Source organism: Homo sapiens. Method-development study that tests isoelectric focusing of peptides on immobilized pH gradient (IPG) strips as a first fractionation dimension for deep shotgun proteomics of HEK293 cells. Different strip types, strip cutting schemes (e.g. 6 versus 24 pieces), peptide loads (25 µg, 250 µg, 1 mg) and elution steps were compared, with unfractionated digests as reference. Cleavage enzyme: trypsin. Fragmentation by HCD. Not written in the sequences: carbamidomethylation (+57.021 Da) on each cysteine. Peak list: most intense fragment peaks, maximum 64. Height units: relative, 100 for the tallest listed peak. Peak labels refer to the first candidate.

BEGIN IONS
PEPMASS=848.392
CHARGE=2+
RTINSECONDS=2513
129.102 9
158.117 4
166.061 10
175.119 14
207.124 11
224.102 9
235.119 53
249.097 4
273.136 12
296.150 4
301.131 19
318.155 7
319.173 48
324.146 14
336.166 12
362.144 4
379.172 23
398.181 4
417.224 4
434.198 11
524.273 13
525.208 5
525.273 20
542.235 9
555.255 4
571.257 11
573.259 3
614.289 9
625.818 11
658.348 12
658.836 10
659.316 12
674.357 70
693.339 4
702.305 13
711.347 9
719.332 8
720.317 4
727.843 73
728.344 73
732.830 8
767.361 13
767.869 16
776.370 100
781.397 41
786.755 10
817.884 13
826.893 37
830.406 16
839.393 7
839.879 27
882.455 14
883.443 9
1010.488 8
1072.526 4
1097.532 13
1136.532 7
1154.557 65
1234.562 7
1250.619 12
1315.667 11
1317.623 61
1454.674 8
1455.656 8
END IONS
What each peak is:
175.119: y1
207.124: int PH-CO
224.102: b2-H2O
235.119: int PH
273.136: int HY-CO
301.131: int HY
319.173: y3
379.172: b3
398.181: int PHY
434.198: y4
542.235: b4
571.257: y5
659.316: y12++
719.332: y13-NH3++
727.843: y13++
728.344: y13++ 13C
767.361: y14-H2O++
767.869: y14-H2O++ 13C
776.370: y14++
781.397: y7
839.393: precursor-H2O++
839.879: precursor-NH3++
882.455: y8
1010.488: y9
1097.532: y10
1136.532: y11-H2O
1154.557: y11
1317.623: y12
1454.674: y13
Candidate peptides:
* (+43.01)-TPHYGSQTPLHDGSR, confident, 99%
Elemental formula: C71H106N24O25
Matched intensity: 66%
Neutral mass: 1694.769 Da